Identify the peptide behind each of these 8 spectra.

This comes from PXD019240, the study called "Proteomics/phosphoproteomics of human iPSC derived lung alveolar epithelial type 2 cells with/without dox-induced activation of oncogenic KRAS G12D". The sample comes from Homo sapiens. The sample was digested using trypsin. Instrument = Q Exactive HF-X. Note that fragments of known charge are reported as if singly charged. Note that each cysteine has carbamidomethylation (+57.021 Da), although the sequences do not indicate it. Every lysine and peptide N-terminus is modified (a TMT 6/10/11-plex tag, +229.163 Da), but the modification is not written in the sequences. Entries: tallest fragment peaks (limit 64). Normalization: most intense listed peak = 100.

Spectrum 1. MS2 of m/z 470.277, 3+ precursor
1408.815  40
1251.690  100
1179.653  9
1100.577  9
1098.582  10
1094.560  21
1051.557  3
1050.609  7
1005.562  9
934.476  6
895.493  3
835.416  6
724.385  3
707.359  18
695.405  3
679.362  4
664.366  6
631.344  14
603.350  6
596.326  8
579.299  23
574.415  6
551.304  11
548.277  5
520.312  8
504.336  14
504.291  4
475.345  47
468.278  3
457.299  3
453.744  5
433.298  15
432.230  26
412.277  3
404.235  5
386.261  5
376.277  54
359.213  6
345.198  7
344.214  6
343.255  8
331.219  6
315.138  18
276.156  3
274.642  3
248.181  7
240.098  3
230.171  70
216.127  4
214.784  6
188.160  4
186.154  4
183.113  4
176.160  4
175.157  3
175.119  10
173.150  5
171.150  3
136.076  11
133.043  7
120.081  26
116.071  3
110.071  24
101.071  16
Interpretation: DSFQQVVK
Match probability: 99%
Calculated mass: 1407.8128 Da; Neutral mass: 1407.809 Da
Matched peaks:
1408.815  40 "precursor"
1251.690  100 "?"
1179.653  9 "?"
1100.577  9 "?"
1098.582  10 "?"
1094.560  21 "?"
1051.557  3 "?"
1050.609  7 "?"
1005.562  9 "?"
934.476  6 "?"
895.493  3 "?"
835.416  6 "b5"
724.385  3 "?"
707.359  18 "b4"
695.405  3 "?"
679.362  4 "a4"
664.366  6 "?"
631.344  14 "?"
603.350  6 "?"
596.326  8 "?"
579.299  23 "b3"
574.415  6 "y3"
551.304  11 "a3"
548.277  5 "?"
520.312  8 "?"
504.336  14 "?"
504.291  4 "?"
475.345  47 "y2"
468.278  3 "?"
457.299  3 "?"
453.744  5 "?"
433.298  15 "?"
432.230  26 "b2"
412.277  3 "?"
404.235  5 "a2"
386.261  5 "?"
376.277  54 "y1"
359.213  6 "?"
345.198  7 "b1"
344.214  6 "?"
343.255  8 "?"
331.219  6 "?"
315.138  18 "?"
276.156  3 "?"
274.642  3 "?"
248.181  7 "?"
240.098  3 "?"
230.171  70 "tag ion"
216.127  4 "?"
214.784  6 "?"
188.160  4 "?"
186.154  4 "?"
183.113  4 "?"
176.160  4 "?"
175.157  3 "?"
175.119  10 "?"
173.150  5 "?"
171.150  3 "?"
136.076  11 "?"
133.043  7 "?"
120.081  26 "imm F"
116.071  3 "?"
110.071  24 "?"
101.071  16 "imm Q"

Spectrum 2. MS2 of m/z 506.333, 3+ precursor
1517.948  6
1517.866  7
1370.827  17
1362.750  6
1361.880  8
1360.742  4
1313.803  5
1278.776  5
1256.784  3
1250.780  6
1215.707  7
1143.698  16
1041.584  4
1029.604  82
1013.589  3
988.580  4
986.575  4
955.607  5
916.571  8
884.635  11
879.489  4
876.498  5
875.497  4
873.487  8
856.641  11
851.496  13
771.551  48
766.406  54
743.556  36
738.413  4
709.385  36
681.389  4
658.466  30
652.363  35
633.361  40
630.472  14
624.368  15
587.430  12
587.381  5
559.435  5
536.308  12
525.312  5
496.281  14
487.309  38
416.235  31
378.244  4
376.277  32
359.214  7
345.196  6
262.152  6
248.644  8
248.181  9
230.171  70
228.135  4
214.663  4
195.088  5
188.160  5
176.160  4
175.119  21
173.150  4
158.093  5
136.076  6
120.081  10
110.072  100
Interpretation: KALIPCK
Match probability: 98%
Calculated mass: 1515.9779 Da; Neutral mass: 1515.977 Da
Matched peaks:
1517.948  6 "?"
1517.866  7 "?"
1370.827  17 "?"
1362.750  6 "?"
1361.880  8 "?"
1360.742  4 "?"
1313.803  5 "?"
1278.776  5 "?"
1256.784  3 "?"
1250.780  6 "?"
1215.707  7 "?"
1143.698  16 "?"
1041.584  4 "?"
1029.604  82 "?"
1013.589  3 "?"
988.580  4 "?"
986.575  4 "?"
955.607  5 "?"
916.571  8 "?"
884.635  11 "b4"
879.489  4 "?"
876.498  5 "?"
875.497  4 "?"
873.487  8 "?"
856.641  11 "a4"
851.496  13 "?"
771.551  48 "b3"
766.406  54 "?"
743.556  36 "a3"
738.413  4 "?"
709.385  36 "?"
681.389  4 "?"
658.466  30 "b2"
652.363  35 "?"
633.361  40 "y3"
630.472  14 "a2"
624.368  15 "?"
587.430  12 "b1"
587.381  5 "?"
559.435  5 "a1"
536.308  12 "y2"
525.312  5 "?"
496.281  14 "?"
487.309  38 "?"
416.235  31 "?"
378.244  4 "?"
376.277  32 "y1"
359.214  7 "?"
345.196  6 "?"
262.152  6 "?"
248.644  8 "?"
248.181  9 "?"
230.171  70 "tag ion"
228.135  4 "?"
214.663  4 "?"
195.088  5 "?"
188.160  5 "?"
176.160  4 "?"
175.119  21 "?"
173.150  4 "?"
158.093  5 "?"
136.076  6 "?"
120.081  10 "?"
110.072  100 "?"

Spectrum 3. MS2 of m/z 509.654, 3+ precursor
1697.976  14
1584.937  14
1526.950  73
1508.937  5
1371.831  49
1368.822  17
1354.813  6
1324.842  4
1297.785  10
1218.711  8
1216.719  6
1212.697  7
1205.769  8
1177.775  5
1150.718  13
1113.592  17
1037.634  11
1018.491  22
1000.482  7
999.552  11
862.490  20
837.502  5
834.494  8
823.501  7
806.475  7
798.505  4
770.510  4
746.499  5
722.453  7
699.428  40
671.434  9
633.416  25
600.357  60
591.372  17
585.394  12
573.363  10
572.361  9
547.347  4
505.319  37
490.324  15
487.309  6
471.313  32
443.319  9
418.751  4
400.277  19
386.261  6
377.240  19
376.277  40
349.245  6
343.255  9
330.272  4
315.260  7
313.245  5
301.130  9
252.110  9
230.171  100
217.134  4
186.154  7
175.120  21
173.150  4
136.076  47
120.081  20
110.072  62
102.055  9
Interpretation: FLTLGSKFR
Match probability: 90%
Calculated mass: 1525.9386 Da; Neutral mass: 1525.940 Da
Matched peaks:
1697.976  14 "?"
1584.937  14 "?"
1526.950  73 "precursor"
1508.937  5 "?"
1371.831  49 "?"
1368.822  17 "?"
1354.813  6 "?"
1324.842  4 "?"
1297.785  10 "?"
1218.711  8 "?"
1216.719  6 "?"
1212.697  7 "?"
1205.769  8 "b7"
1177.775  5 "a7"
1150.718  13 "y8"
1113.592  17 "?"
1037.634  11 "y7"
1018.491  22 "?"
1000.482  7 "?"
999.552  11 "?"
862.490  20 "?"
837.502  5 "?"
834.494  8 "?"
823.501  7 "y5"
806.475  7 "y5-NH3"
798.505  4 "?"
770.510  4 "?"
746.499  5 "?"
722.453  7 "?"
699.428  40 "?"
671.434  9 "?"
633.416  25 "?"
600.357  60 "?"
591.372  17 "b3"
585.394  12 "?"
573.363  10 "b3-H2O"
572.361  9 "?"
547.347  4 "?"
505.319  37 "?"
490.324  15 "b2"
487.309  6 "?"
471.313  32 "?"
443.319  9 "?"
418.751  4 "?"
400.277  19 "?"
386.261  6 "?"
377.240  19 "b1"
376.277  40 "?"
349.245  6 "a1"
343.255  9 "?"
330.272  4 "?"
315.260  7 "?"
313.245  5 "?"
301.130  9 "?"
252.110  9 "?"
230.171  100 "tag ion"
217.134  4 "?"
186.154  7 "?"
175.120  21 "y1"
173.150  4 "?"
136.076  47 "?"
120.081  20 "imm F"
110.072  62 "?"
102.055  9 "?"

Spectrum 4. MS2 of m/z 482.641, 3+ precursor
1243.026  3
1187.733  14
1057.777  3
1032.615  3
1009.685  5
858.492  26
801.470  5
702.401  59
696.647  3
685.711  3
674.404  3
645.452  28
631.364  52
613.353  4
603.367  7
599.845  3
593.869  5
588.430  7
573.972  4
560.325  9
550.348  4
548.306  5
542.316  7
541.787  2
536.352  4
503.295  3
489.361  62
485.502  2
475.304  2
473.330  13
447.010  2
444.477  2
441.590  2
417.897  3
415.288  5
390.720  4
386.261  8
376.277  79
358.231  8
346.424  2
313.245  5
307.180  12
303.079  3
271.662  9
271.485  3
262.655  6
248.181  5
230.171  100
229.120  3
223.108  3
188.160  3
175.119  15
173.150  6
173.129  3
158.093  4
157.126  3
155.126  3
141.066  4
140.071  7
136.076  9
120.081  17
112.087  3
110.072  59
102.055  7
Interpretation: QTTAAVGVLK
Match probability: 99%
Calculated mass: 1444.9019 Da; Neutral mass: 1444.901 Da
Matched peaks:
1243.026  3 "?"
1187.733  14 "?"
1057.777  3 "?"
1032.615  3 "?"
1009.685  5 "?"
858.492  26 "b7"
801.470  5 "b6"
702.401  59 "b5"
696.647  3 "?"
685.711  3 "?"
674.404  3 "a5"
645.452  28 "y4"
631.364  52 "b4"
613.353  4 "b4-H2O"
603.367  7 "a4"
599.845  3 "?"
593.869  5 "?"
588.430  7 "y3"
573.972  4 "?"
560.325  9 "b3"
550.348  4 "?"
548.306  5 "?"
542.316  7 "b3-H2O"
541.787  2 "?"
536.352  4 "?"
503.295  3 "?"
489.361  62 "y2"
485.502  2 "?"
475.304  2 "?"
473.330  13 "?"
447.010  2 "?"
444.477  2 "?"
441.590  2 "?"
417.897  3 "?"
415.288  5 "?"
390.720  4 "?"
386.261  8 "?"
376.277  79 "y1"
358.231  8 "b1"
346.424  2 "?"
313.245  5 "?"
307.180  12 "?"
303.079  3 "?"
271.662  9 "?"
271.485  3 "?"
262.655  6 "?"
248.181  5 "?"
230.171  100 "tag ion"
229.120  3 "?"
223.108  3 "?"
188.160  3 "?"
175.119  15 "?"
173.150  6 "?"
173.129  3 "?"
158.093  4 "?"
157.126  3 "?"
155.126  3 "?"
141.066  4 "?"
140.071  7 "?"
136.076  9 "?"
120.081  17 "?"
112.087  3 "?"
110.072  59 "?"
102.055  7 "?"

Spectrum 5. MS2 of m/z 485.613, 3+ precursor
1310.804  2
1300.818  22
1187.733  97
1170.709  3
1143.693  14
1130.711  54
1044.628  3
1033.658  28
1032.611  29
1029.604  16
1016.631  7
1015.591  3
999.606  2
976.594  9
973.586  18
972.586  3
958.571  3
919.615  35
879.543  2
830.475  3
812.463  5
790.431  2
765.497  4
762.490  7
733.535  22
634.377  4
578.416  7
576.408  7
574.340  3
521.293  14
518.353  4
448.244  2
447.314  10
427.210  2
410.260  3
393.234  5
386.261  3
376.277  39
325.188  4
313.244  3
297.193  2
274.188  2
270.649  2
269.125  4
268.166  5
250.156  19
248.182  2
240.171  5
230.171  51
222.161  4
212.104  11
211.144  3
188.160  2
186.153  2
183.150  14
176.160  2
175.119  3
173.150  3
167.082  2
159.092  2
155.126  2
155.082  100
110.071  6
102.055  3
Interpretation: YQLSSEAAK
Match probability: 90%
Calculated mass: 1453.8182 Da; Neutral mass: 1453.817 Da
Matched peaks:
1310.804  2 "?"
1300.818  22 "?"
1187.733  97 "?"
1170.709  3 "?"
1143.693  14 "?"
1130.711  54 "?"
1044.628  3 "?"
1033.658  28 "?"
1032.611  29 "?"
1029.604  16 "?"
1016.631  7 "?"
1015.591  3 "?"
999.606  2 "?"
976.594  9 "?"
973.586  18 "?"
972.586  3 "?"
958.571  3 "?"
919.615  35 "?"
879.543  2 "?"
830.475  3 "?"
812.463  5 "?"
790.431  2 "b5-H2O"
765.497  4 "?"
762.490  7 "?"
733.535  22 "?"
634.377  4 "b3"
578.416  7 "?"
576.408  7 "?"
574.340  3 "?"
521.293  14 "b2"
518.353  4 "y3"
448.244  2 "?"
447.314  10 "y2"
427.210  2 "?"
410.260  3 "?"
393.234  5 "b1"
386.261  3 "?"
376.277  39 "y1"
325.188  4 "?"
313.244  3 "?"
297.193  2 "?"
274.188  2 "?"
270.649  2 "?"
269.125  4 "?"
268.166  5 "?"
250.156  19 "?"
248.182  2 "?"
240.171  5 "?"
230.171  51 "tag ion"
222.161  4 "?"
212.104  11 "?"
211.144  3 "?"
188.160  2 "?"
186.153  2 "?"
183.150  14 "?"
176.160  2 "?"
175.119  3 "?"
173.150  3 "?"
167.082  2 "?"
159.092  2 "?"
155.126  2 "?"
155.082  100 "?"
110.071  6 "?"
102.055  3 "imm E"

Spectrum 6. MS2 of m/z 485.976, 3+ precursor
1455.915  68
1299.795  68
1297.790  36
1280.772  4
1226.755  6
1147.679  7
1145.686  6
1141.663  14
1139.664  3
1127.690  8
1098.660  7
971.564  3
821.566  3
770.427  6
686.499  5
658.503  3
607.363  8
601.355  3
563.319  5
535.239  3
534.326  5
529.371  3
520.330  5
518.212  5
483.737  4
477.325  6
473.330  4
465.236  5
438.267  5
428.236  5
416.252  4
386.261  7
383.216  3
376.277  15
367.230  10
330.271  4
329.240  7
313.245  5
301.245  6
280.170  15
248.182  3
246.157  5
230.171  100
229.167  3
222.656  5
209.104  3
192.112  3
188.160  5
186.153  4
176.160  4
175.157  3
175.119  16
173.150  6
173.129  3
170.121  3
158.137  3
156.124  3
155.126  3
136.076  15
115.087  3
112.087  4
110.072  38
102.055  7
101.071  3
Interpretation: VKYSGSK
Match probability: 90%
Calculated mass: 1454.9065 Da; Neutral mass: 1454.906 Da
Matched peaks:
1455.915  68 "precursor"
1299.795  68 "?"
1297.790  36 "?"
1280.772  4 "?"
1226.755  6 "?"
1147.679  7 "?"
1145.686  6 "?"
1141.663  14 "?"
1139.664  3 "?"
1127.690  8 "y6"
1098.660  7 "?"
971.564  3 "?"
821.566  3 "a3"
770.427  6 "y5"
686.499  5 "b2"
658.503  3 "a2"
607.363  8 "y4"
601.355  3 "?"
563.319  5 "?"
535.239  3 "?"
534.326  5 "?"
529.371  3 "?"
520.330  5 "y3"
518.212  5 "?"
483.737  4 "?"
477.325  6 "?"
473.330  4 "?"
465.236  5 "?"
438.267  5 "?"
428.236  5 "?"
416.252  4 "?"
386.261  7 "?"
383.216  3 "?"
376.277  15 "y1"
367.230  10 "?"
330.271  4 "?"
329.240  7 "b1"
313.245  5 "?"
301.245  6 "a1"
280.170  15 "?"
248.182  3 "?"
246.157  5 "?"
230.171  100 "tag ion"
229.167  3 "?"
222.656  5 "?"
209.104  3 "?"
192.112  3 "?"
188.160  5 "?"
186.153  4 "?"
176.160  4 "?"
175.157  3 "?"
175.119  16 "?"
173.150  6 "?"
173.129  3 "?"
170.121  3 "?"
158.137  3 "?"
156.124  3 "?"
155.126  3 "?"
136.076  15 "imm Y"
115.087  3 "?"
112.087  4 "?"
110.072  38 "?"
102.055  7 "?"
101.071  3 "?"

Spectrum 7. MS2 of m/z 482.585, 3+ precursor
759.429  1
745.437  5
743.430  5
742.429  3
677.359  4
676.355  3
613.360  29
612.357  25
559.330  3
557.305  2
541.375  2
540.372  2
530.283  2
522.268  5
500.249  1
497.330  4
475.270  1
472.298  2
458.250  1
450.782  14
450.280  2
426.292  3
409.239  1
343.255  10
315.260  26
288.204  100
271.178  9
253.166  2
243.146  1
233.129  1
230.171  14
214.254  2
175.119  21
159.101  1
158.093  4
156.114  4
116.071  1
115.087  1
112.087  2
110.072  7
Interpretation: IESPMHPYSR
Match probability: 99%
Calculated mass: 1444.7336 Da; Neutral mass: 1444.733 Da
Matched peaks:
759.429  1 "?"
745.437  5 "?"
743.430  5 "?"
742.429  3 "?"
677.359  4 "?"
676.355  3 "?"
613.360  29 "?"
612.357  25 "?"
559.330  3 "b3"
557.305  2 "?"
541.375  2 "?"
540.372  2 "?"
530.283  2 "?"
522.268  5 "y4"
500.249  1 "?"
497.330  4 "?"
475.270  1 "?"
472.298  2 "b2"
458.250  1 "?"
450.782  14 "?"
450.280  2 "?"
426.292  3 "?"
409.239  1 "?"
343.255  10 "b1"
315.260  26 "a1"
288.204  100 "?"
271.178  9 "?"
253.166  2 "?"
243.146  1 "?"
233.129  1 "?"
230.171  14 "tag ion"
214.254  2 "?"
175.119  21 "y1"
159.101  1 "?"
158.093  4 "y1-NH3"
156.114  4 "?"
116.071  1 "?"
115.087  1 "?"
112.087  2 "imm R-NH3"
110.072  7 "imm H"

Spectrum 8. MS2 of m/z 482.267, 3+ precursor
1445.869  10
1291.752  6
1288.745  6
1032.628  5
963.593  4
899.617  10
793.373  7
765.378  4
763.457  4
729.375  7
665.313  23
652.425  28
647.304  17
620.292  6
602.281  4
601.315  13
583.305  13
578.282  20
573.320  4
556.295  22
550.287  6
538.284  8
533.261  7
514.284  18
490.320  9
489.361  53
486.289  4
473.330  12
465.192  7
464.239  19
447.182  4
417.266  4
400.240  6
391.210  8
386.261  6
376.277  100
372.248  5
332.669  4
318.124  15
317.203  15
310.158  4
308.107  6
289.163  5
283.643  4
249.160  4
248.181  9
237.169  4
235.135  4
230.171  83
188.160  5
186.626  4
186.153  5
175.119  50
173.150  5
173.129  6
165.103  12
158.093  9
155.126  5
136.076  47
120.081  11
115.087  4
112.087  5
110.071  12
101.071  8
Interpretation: SM[Oxidation]NSQYLK
Match probability: 99%
Calculated mass: 1443.7797 Da; Neutral mass: 1443.779 Da
Matched peaks:
1445.869  10 "?"
1291.752  6 "?"
1288.745  6 "?"
1032.628  5 "?"
963.593  4 "?"
899.617  10 "?"
793.373  7 "b5"
765.378  4 "a5"
763.457  4 "y4-NH3"
729.375  7 "b5-CH4SO"
665.313  23 "b4"
652.425  28 "y3"
647.304  17 "b4-H2O"
620.292  6 "?"
602.281  4 "?"
601.315  13 "b4-CH4SO"
583.305  13 "?"
578.282  20 "b3"
573.320  4 "?"
556.295  22 "?"
550.287  6 "a3"
538.284  8 "?"
533.261  7 "?"
514.284  18 "b3-CH4SO"
490.320  9 "?"
489.361  53 "y2"
486.289  4 "?"
473.330  12 "?"
465.192  7 "?"
464.239  19 "b2"
447.182  4 "?"
417.266  4 "?"
400.240  6 "b2-CH4SO"
391.210  8 "?"
386.261  6 "?"
376.277  100 "y1"
372.248  5 "?"
332.669  4 "?"
318.124  15 "?"
317.203  15 "b1"
310.158  4 "?"
308.107  6 "?"
289.163  5 "?"
283.643  4 "?"
249.160  4 "?"
248.181  9 "?"
237.169  4 "?"
235.135  4 "?"
230.171  83 "tag ion"
188.160  5 "?"
186.626  4 "?"
186.153  5 "?"
175.119  50 "?"
173.150  5 "?"
173.129  6 "?"
165.103  12 "?"
158.093  9 "?"
155.126  5 "?"
136.076  47 "imm Y"
120.081  11 "?"
115.087  4 "?"
112.087  5 "?"
110.071  12 "?"
101.071  8 "imm Q"